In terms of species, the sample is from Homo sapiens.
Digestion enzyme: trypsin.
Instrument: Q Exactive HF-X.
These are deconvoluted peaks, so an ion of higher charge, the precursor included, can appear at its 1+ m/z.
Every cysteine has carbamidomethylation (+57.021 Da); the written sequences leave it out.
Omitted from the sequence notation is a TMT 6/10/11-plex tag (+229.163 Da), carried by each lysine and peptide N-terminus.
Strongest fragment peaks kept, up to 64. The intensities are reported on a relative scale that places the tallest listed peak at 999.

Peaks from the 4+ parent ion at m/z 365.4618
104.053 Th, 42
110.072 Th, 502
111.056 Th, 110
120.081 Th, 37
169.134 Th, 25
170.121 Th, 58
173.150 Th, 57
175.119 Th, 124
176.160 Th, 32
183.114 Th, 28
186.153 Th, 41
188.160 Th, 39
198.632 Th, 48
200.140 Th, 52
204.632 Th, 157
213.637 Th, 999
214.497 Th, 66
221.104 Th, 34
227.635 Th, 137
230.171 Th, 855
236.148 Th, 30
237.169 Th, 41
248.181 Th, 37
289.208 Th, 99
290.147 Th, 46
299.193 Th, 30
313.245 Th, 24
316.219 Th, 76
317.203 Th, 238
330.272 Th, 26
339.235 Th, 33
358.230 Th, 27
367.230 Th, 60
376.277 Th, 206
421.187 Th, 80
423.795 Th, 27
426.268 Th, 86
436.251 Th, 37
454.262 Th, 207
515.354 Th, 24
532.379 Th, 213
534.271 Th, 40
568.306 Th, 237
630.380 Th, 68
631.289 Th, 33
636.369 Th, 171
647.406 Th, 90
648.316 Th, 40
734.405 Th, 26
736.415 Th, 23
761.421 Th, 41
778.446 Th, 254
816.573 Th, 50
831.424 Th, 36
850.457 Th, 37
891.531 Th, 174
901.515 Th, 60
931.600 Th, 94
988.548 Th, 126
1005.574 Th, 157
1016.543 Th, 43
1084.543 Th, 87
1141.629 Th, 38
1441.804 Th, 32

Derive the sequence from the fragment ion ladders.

Charge 4+ and m/z 365.4618 put the neutral mass of the precursor at 1457.818 Da.

Reading the y ions from the C-terminus, with water plus a proton (19.018) as the start:
y1 376.277: +357.259 = K(+229.16)
y2 532.379: +156.102 = R
y3 647.406: +115.027 = D
y4 778.446: +131.040 = M
y5 891.531: +113.085 = L/I
y6 1005.574: +114.043 = N
Final y -> MH+: 453.25 = a gap (could be H + S, after taking off the terminal +229.16, in either order)

b ions read from the N-terminal end; the starting point is a proton (1.007):
b1 317.203: +316.196 = S with the terminal +229.16
b2 454.262: +137.059 = H
b3 568.306: +114.044 = N

SHNLMDRK matches; calculated mass 1457.818 Da. The steps do not tell L from I, so the letters chosen there are not shown by the ladders.

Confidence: near certain, 99%
Peaks accounted for: 104.053 immonium M | 110.072 immonium H | 227.635 b2++ | 230.171 whole tag | 289.208 a1 | 317.203 b1 | 376.277 y1 | 426.268 a2 | 436.251 b2-H2O | 454.262 b2 | 515.354 y2-NH3 | 532.379 y2 | 568.306 b3 | 630.380 y3-NH3 | 647.406 y3 | 761.421 y4-NH3 | 778.446 y4 | 891.531 y5 | 988.548 y6-NH3 | 1005.574 y6